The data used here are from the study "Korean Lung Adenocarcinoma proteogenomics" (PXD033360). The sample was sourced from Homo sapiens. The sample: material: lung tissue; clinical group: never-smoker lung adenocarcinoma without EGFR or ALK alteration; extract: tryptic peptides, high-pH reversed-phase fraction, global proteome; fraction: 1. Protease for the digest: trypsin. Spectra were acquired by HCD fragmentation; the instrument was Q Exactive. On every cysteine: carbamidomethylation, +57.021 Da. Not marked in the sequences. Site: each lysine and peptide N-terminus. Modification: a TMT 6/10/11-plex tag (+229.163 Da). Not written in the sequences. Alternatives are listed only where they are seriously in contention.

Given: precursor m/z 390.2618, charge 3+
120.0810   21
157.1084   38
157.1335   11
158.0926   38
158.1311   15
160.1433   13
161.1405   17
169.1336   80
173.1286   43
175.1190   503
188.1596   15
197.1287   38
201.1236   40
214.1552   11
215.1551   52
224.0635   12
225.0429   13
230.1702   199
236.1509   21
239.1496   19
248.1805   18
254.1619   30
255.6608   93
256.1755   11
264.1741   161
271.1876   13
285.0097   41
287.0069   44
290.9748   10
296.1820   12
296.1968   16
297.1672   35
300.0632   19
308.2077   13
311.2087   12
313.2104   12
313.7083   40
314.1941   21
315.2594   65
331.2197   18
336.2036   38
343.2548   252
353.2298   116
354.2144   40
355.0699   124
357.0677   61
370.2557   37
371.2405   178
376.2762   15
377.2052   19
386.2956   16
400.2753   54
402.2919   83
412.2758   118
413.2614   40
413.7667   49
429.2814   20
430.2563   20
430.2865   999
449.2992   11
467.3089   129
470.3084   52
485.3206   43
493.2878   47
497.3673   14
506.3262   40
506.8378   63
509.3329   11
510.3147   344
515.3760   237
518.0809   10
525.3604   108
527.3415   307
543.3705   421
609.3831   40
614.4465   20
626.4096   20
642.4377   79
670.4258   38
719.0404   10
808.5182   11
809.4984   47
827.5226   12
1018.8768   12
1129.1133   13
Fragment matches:
* 157.1084 = y1-H2O
* 158.0926 = y1-NH3
* 169.1336 = VP-CO internal
* 173.1286 = SI-CO internal
* 175.1190 = y1
* 197.1287 = VP internal
* 201.1236 = SI internal
* 230.1702 = whole tag
* 255.6608 = y4-NH3^2+
* 256.1755 = VR internal
* 264.1741 = y4^2+
* 296.1968 = VPV internal
* 313.2104 = y2-H2O
* 313.7083 = y5^2+
* 314.1941 = y2-NH3
* 315.2594 = a1
* 331.2197 = y2
* 343.2548 = b1
* 353.2298 = PVR internal
* 402.2919 = a2
* 412.2758 = b2-H2O
* 413.2614 = y3-NH3
* 413.7667 = y7^2+
* 430.2865 = b2
* 509.3329 = y4-H2O
* 510.3147 = y4-NH3
* 515.3760 = a3
* 525.3604 = b3-H2O
* 527.3415 = y4
* 543.3705 = b3
* 609.3831 = y5-NH3
* 614.4465 = a4
* 626.4096 = y5
* 642.4377 = b4
* 808.5182 = y7-H2O
* 809.4984 = y7-NH3
Rank 1: LSIVPVRR, 99%
Mods: only the fixed ones | Monoisotopic mass: 1167.7655 Da | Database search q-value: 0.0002 | Protein's organism: Homo sapiens | Residues whose order the peaks leave open: P5-V6